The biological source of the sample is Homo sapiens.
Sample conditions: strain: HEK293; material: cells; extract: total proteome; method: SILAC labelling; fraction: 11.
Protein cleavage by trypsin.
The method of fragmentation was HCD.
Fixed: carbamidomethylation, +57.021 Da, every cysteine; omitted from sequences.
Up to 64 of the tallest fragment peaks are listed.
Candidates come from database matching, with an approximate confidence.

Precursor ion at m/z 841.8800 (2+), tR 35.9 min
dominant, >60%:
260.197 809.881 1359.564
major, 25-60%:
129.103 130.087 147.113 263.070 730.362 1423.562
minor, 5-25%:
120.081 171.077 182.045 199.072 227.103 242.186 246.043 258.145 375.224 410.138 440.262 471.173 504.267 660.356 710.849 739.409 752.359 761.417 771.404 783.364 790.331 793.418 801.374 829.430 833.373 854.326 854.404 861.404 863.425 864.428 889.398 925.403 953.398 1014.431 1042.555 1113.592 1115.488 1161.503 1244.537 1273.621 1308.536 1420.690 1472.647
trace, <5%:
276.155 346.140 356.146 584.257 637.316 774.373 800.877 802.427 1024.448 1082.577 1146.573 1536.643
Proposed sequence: DM[+15.9949]FCAGRVPEEDLK
How sure: 0.99
Calculated monoisotopic mass: 1681.7440 Da
Cleavages seen: 10 of 13
Protein match: T-complex protein 1 subunit eta (CCT7, Q99832)
Organism: Homo sapiens
Observed mass: 1681.745 Da
Order not fixed by the main ion series: D1-M2, G6-R7, P9-E10
Assigned peaks: 120.081 is immonium F | 129.103 is y_1-H2O | 130.087 is y_1-NH3 | 147.113 is y_1 | 199.072 is b_2-CH4SO | 227.103 is internal-PE | 242.186 is y_2-H2O | 260.197 is y_2 | 263.070 is b_2 | 346.140 is b_3-CH4SO | 356.146 is internal-PEE | 375.224 is y_3 | 410.138 is b_3 | 471.173 is internal-PEED | 504.267 is y_4 | 584.257 is internal-PEEDL | 637.316 is y_11++ | 710.849 is y_12++ | 730.362 is y_6 | 790.331 is b_7-CH4SO | 809.881 is parent-CH4SO++ | 829.430 is y_7 | 833.373 is parent-NH3++ | 854.326 is b_7 | 889.398 is b_8-CH4SO | 925.403 is a_8 | 953.398 is b_8 | 1042.555 is y_9 | 1113.592 is y_10 | 1115.488 is b_10-CH4SO | 1244.537 is b_11-CH4SO | 1273.621 is y_11 | 1308.536 is b_11 | 1359.564 is b_12-CH4SO | 1420.690 is y_12 | 1423.562 is b_12 | 1472.647 is b_13-CH4SO | 1536.643 is b_13